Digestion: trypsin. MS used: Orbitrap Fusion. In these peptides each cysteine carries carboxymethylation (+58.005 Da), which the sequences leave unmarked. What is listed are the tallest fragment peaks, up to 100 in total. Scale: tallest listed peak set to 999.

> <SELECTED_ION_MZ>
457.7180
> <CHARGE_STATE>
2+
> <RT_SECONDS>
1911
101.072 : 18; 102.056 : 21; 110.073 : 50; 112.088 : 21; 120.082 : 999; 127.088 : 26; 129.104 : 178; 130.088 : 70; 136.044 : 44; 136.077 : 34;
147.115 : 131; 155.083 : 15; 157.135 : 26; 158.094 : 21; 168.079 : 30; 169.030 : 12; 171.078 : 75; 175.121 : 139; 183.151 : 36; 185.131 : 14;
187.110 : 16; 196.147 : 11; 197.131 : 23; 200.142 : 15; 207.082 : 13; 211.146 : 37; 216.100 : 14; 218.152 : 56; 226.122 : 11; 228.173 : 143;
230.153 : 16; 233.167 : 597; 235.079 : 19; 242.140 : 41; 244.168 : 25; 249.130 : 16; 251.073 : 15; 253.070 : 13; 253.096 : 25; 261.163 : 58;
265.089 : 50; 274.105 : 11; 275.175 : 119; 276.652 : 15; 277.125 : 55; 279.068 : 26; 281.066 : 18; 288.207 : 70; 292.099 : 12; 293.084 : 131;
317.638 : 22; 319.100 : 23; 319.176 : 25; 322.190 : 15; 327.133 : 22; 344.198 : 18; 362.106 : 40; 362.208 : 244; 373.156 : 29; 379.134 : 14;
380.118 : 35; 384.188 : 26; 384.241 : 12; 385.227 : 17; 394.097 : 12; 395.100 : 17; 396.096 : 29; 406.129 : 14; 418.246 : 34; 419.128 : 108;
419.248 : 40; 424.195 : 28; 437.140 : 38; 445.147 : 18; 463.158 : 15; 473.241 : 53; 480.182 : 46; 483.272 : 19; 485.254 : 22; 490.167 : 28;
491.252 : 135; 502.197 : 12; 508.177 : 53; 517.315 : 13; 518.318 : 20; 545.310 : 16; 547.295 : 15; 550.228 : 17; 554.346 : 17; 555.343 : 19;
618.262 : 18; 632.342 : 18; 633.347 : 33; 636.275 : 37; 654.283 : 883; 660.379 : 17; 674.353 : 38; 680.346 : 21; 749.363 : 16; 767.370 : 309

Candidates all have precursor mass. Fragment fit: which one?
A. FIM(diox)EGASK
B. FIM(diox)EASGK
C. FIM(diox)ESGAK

It's C: FIM(diox)ESGAK. Series b and y, matched ions: 8 for A, 8 for B and 10 for C.

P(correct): 0.90
Marked peaks: y1 147.115 | y2 218.152 | y3 275.175 | y4 362.208 | y5 491.252 | y6 654.283 | y7 767.370 | y7^2 384.188 | b2 261.163 | b3 424.195 | y1-18 129.104 | y1-17 130.088 | y2-18 200.142 | y4-18 344.198 | y5-18 473.241 | y6-18 636.275 | y7-18 749.363 | a2 233.167 | internal-SGA 216.100 | internal-IM(diox)-28 249.130 | internal-M(diox)E-28 265.089 | internal-ESG 274.105 | internal-IM(diox) 277.125 | internal-M(diox)E 293.084 | internal-M(diox)ES-18 362.106 | internal-M(diox)ES 380.118 | internal-M(diox)ESG 437.140 | immonium E 102.056 | immonium F 120.082